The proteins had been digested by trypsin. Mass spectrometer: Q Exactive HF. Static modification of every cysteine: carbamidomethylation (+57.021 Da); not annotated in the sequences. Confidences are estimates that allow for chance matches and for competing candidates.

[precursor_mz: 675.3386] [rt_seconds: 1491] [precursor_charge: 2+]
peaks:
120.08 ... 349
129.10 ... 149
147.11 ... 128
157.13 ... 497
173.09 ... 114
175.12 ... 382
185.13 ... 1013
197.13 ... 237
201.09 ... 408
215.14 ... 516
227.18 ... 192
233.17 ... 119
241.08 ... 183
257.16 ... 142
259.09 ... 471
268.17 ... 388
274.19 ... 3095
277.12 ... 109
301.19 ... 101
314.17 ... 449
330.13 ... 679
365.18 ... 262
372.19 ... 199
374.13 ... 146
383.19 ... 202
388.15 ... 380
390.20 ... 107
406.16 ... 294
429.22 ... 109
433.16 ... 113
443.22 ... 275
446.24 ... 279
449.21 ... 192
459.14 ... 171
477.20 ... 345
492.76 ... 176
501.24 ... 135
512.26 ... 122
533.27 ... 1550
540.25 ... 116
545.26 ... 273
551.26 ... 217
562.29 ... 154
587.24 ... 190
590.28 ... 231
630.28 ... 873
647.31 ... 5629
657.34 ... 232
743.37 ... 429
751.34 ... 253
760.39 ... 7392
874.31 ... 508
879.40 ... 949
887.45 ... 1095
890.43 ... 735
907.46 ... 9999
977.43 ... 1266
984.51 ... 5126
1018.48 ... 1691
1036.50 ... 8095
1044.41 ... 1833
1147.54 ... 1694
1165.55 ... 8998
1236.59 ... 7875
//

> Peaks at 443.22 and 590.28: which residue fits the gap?
Subtraction gives 147.06, which matches the residue mass of phenylalanine (F) (147.07).

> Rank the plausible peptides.
#1 IAEEFLNSGDVR (prob. 99%)

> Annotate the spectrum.
120.08 is Imm-F; 157.13 is a(2); 173.09 is internal AE-CO; 175.12 is y(1); 185.13 is b(2); 201.09 is internal AE; 241.08 is internal EE-H2O; 257.16 is y(2)-NH3; 259.09 is internal EE; 274.19 is y(2); 277.12 is internal EF; 314.17 is b(3); 330.13 is internal AEE; 372.19 is y(3)-NH3; 374.13 is internal NSGD; 388.15 is internal EEF-H2O; 390.20 is internal EFL; 406.16 is internal EEF; 443.22 is b(4); 446.24 is y(4); 477.20 is internal AEEF; 533.27 is y(5); 562.29 is a(5); 590.28 is b(5); 630.28 is y(6)-NH3; 647.31 is y(6); 743.37 is y(7)-NH3; 760.39 is y(7); 890.43 is y(8)-NH3; 907.46 is y(8); 1036.50 is y(9); 1147.54 is y(10)-H2O; 1165.55 is y(10); 1236.59 is y(11)

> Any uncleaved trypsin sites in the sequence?
No missed cleavages.